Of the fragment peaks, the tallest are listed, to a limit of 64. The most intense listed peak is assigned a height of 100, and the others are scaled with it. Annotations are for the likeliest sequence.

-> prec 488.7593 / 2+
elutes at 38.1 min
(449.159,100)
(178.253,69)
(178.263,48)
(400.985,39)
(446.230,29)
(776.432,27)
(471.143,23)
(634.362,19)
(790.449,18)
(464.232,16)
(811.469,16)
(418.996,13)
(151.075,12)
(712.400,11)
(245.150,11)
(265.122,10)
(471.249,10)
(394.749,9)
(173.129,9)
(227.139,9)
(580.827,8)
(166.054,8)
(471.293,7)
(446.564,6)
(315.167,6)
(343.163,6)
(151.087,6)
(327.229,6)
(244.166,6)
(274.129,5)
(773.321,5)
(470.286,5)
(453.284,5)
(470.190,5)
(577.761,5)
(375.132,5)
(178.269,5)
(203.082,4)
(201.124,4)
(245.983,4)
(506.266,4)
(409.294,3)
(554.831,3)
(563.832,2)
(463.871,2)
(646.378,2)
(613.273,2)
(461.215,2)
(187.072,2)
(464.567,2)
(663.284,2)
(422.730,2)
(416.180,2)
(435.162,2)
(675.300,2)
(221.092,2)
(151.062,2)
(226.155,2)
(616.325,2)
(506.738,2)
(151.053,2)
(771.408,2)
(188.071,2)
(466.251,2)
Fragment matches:
166.054: y1 +M[+15.9949]
265.122: y2 +V
506.266: y4 +LQ
634.362: y5 +K
790.449: y7 +GV
187.072: b2 +GE
343.163: b4 +GV
712.400: b7 +KLQ
811.469: b8 +V
201.124: y2-CH4SO
315.167: a4
Rank 1: GEGVKLQVM[+15.9949] 99%
Modifications: oxidation on M9
Elemental formula: C41H73N11O14S
Precursor error: -1.9 ppm
Explained intensity: 16%
Bonds covered: 5 of 8
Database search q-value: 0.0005
Precursor neutral mass: 975.504 Da
Residues the ladder does not order: G1-E2, G3-V4, L6-Q7

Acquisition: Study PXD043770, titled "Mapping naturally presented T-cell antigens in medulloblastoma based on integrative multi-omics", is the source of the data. Sample source (organism): Homo sapiens. Sample conditions: material: brain tumor tissue; clinical group: medulloblastoma; extract: HLA class I immunoprecipitation (W6/32). The peptides under study were measured in the absence of a protease digestion step. MS/MS on Orbitrap Fusion Lumos, fragmentation by CID.